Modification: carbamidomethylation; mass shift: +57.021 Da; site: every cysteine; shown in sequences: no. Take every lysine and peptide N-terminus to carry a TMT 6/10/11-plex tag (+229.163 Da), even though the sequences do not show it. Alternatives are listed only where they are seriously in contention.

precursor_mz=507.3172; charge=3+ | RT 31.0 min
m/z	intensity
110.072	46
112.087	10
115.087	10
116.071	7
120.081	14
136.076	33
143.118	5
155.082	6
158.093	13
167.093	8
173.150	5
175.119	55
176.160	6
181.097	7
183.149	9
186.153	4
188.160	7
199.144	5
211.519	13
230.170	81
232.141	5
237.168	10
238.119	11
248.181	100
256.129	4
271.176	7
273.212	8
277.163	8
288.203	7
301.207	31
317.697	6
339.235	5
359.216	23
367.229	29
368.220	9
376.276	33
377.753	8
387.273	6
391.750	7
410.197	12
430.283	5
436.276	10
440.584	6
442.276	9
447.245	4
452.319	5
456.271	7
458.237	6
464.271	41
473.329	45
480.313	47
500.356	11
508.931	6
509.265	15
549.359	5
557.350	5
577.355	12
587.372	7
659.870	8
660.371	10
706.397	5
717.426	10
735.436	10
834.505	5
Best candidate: HIPGTVVNPK
Match confidence: 0.99
Modified residues: only the fixed ones
Chemical formula: C64[13C]8H120N16[15N]2O17
Theoretical neutral mass: 1518.9288 Da
Matched intensity: 40%
Cleavages seen: 8 of 9
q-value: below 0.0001
Source protein: Deoxycytidine triphosphate deaminase (Synpcc7942_1900, Q31LY9)
Residues: 57-66
Organism: Synechococcus elongatus
Measured neutral mass: 1518.930 Da
Residues the ladder does not order: P3-G4
Ion assignments:
y1 +K 376.28
y2 +P 473.33
y2²⁺ 237.17
y3 +N 587.37
b1 +H 367.23
b2 +I 480.31
b4²⁺ +PG 317.70
b5 +T 735.44
b5²⁺ 368.22
b6 +V 834.51
b5-H2O 717.43
b5-H2O²⁺ 359.22
a1 339.24
a2 452.32
int PGT-H2O 238.12
int PGT 256.13
H immonium 110.07
whole tag 230.17

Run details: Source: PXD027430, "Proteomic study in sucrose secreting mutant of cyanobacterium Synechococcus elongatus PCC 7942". The sample was sourced from Synechococcus elongatus PCC 7942 = FACHB-805. Conditions of this sample: strain: PCC 7942. The protease used was trypsin. Analysis was carried out on Q Exactive HF.